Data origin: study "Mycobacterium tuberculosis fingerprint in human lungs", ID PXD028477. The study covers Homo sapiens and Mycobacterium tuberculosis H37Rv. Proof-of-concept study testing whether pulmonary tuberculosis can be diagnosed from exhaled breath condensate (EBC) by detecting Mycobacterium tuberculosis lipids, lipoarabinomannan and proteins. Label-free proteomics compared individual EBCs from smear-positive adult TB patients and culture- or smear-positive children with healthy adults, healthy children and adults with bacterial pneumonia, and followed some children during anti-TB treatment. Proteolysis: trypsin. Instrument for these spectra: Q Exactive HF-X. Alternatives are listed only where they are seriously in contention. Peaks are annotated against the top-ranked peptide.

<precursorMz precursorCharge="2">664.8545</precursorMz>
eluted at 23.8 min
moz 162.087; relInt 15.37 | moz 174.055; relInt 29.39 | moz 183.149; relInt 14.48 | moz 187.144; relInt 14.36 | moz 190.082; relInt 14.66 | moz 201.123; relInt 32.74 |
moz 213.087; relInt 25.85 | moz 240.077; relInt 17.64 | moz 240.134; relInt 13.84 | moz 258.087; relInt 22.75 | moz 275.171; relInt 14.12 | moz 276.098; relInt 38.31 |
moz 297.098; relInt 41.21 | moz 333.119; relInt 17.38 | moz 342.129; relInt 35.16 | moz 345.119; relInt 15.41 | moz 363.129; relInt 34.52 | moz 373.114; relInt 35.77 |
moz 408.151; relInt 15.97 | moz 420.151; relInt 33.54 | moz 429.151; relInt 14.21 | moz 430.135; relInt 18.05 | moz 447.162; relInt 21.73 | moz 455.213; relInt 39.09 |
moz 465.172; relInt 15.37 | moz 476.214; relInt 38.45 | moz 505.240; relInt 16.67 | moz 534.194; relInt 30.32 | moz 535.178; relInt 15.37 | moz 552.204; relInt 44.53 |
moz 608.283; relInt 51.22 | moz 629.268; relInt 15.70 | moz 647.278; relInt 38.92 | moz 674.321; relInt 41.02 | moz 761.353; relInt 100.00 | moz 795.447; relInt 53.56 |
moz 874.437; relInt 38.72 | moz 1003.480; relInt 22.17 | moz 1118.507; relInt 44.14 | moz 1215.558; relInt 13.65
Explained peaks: y8 at 795.45, a2 at 187.14
Peptide call: TIATM[+15.9949]PQAPAGVR (60%)
Measured neutral mass: 1327.694 Da
Likely interfering peptide: LPDELSGGEQQR/2 at m/z 664.83, with b4 at 455.21, y6 at 674.32, y7 at 761.35, y8 at 874.44, y9 at 1003.48, y10 at 1118.51, y11 at 1215.56